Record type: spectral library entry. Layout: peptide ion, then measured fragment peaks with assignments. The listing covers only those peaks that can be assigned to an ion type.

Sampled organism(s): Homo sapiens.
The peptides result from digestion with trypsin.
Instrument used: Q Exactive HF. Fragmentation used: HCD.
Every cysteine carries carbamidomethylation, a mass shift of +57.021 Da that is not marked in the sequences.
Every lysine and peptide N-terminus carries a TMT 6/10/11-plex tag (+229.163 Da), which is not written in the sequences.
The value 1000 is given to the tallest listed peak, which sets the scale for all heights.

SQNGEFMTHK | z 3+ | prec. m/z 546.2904
110.072=561 imm H
120.081=919 imm F
230.170=886 cleaved tag
239.114=98 int. TH
257.171=332 y(2)++
307.694=72 y(3)++
317.202=150 b(1)
376.275=1000 y(1)
417.266=40 a(2)
445.260=260 b(2)
513.335=413 y(2)
531.309=54 a(3)
559.304=189 b(3)
588.332=67 a(4)
614.383=308 y(3)
616.325=371 b(4)
717.373=442 a(5)
728.340=55 b(5)-NH3
745.368=963 b(5)
745.420=71 y(4)
864.441=191 a(6)
892.437=255 b(6)
1023.479=42 b(7)
Reliability: 0.99

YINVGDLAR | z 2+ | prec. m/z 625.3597
112.087=92 imm R-NH3
136.076=154 imm Y
158.092=221 y(1)-NH3
175.119=907 y(1)
229.130=129 y(2)-NH3
230.170=1000 cleaved tag
342.213=81 y(3)-NH3
359.240=800 y(3)
365.238=245 a(1)
393.234=491 b(1)
478.323=81 a(2)
506.318=282 b(2)
620.361=535 b(3)
719.428=121 b(4)
744.401=111 y(7)
857.485=182 y(8)
891.478=689 b(6)
Reliability: 0.99

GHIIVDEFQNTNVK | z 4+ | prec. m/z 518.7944
110.072=47 imm H
120.081=706 imm F
198.087=53 int. NT-H2O
212.629=48 b(2)++
215.103=110 int. VD
216.098=63 int. NT
230.170=344 cleaved tag
245.077=117 int. DE
269.171=192 b(3)++
287.192=114 b(1)
325.713=250 b(4)++
344.145=64 int. VDE
375.247=85 b(5)++
376.276=765 y(1)
396.256=176 a(2)
424.250=1000 b(2)
432.761=369 b(6)++
475.344=247 y(2)
497.282=135 b(7)++
509.340=137 a(3)
537.335=720 b(3)
572.361=65 y(3)-NH3
589.387=232 y(3)
650.419=299 b(4)
690.435=52 y(4)
749.487=77 b(5)
864.514=155 b(6)
993.557=102 b(7)
Reliability: 0.99

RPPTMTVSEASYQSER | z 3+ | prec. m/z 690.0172
136.076=923 imm Y
158.092=296 y(1)-NH3
175.119=992 y(1)
189.087=210 int. SE-CO
217.082=266 int. SE
230.170=506 cleaved tag
386.271=290 b(1)
391.194=193 y(3)
448.254=229 b(6)-H2O++
457.259=346 b(6)++
519.252=194 y(4)
541.305=269 b(8)-H2O++
550.310=196 b(8)++
614.831=614 b(9)++
650.350=372 b(10)++
664.397=597 b(4)-NH3
682.315=336 y(5)
684.861=297 b(11)-H2O++
693.866=265 b(11)++
769.347=622 y(6)
795.438=253 b(5)-NH3
840.385=797 y(7)
885.517=207 a(6)
913.513=198 b(6)
969.427=315 y(8)
1056.459=1000 y(9)
1155.528=252 y(10)
Reliability: 0.99